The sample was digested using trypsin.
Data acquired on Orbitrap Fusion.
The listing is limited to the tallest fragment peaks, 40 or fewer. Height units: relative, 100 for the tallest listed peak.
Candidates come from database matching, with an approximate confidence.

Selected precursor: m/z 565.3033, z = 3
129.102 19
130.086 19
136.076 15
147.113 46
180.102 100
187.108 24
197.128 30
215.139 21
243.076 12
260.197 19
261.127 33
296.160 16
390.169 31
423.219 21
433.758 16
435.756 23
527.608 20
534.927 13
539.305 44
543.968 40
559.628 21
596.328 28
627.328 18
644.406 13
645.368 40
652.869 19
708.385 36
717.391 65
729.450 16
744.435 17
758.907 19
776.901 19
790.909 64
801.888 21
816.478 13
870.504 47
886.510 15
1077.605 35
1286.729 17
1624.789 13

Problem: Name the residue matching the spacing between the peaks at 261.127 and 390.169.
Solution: With a residue mass of 129.043, glutamate (E) matches the gap of 129.042.

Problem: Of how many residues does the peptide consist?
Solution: Its length is 15 residues.

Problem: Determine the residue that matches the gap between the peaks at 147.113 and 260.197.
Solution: Between the peaks lies a gap of 113.084, matching leucine or isoleucine (L/I), for which the residue mass is 113.084.

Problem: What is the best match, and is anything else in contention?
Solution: IM[Oxidation]EINPNHDIIAGIK
Match probability: 99%

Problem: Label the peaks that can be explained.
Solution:
  129.102 y1-H2O
  130.086 y1-NH3
  147.113 y1
  197.128 b2-CH4SO
  260.197 y2
  261.127 b2
  390.169 b3
  433.758 y8++
  527.608 y14+++
  539.305 y10++
  543.968 precursor-CH4SO+++
  559.628 precursor-NH3+++
  596.328 y11++
  652.869 y12++
  708.385 y13-H2O++
  717.391 y13++
  729.450 y7
  758.907 y14-CH4SO++
  790.909 y14++
  1077.605 y10
  1286.729 y12-H2O